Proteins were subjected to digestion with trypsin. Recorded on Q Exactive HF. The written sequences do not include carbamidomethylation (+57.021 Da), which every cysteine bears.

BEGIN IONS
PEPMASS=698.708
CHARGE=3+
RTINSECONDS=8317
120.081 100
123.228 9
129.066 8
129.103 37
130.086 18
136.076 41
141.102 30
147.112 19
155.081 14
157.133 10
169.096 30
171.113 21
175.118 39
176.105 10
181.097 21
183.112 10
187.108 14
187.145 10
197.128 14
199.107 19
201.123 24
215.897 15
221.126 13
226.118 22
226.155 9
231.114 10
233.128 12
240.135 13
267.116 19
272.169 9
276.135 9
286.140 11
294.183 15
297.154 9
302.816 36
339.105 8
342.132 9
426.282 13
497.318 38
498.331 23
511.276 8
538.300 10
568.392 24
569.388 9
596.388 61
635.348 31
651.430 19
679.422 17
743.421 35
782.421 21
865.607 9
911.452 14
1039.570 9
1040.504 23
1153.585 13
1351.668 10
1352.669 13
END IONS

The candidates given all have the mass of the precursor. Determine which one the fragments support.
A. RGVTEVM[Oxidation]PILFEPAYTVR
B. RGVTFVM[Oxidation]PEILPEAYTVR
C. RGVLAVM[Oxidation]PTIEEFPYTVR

C

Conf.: 0.99
What each peak is:
F immonium: 120.081
b6: 596.388
Y immonium: 136.076
y1: 175.118
b5: 497.318
b7: 743.421
y5: 635.348
int TV: 201.123
a6: 568.392
y8: 1040.504
int AV: 171.113
int PT-H2O: 181.097
y6: 782.421
int PT: 199.107
b7-CH4SO: 679.422
y7: 911.452
y11 isotope: 1352.669
y9: 1153.585
b4: 426.282
int TV-H2O: 183.112
y11: 1351.668
y4: 538.300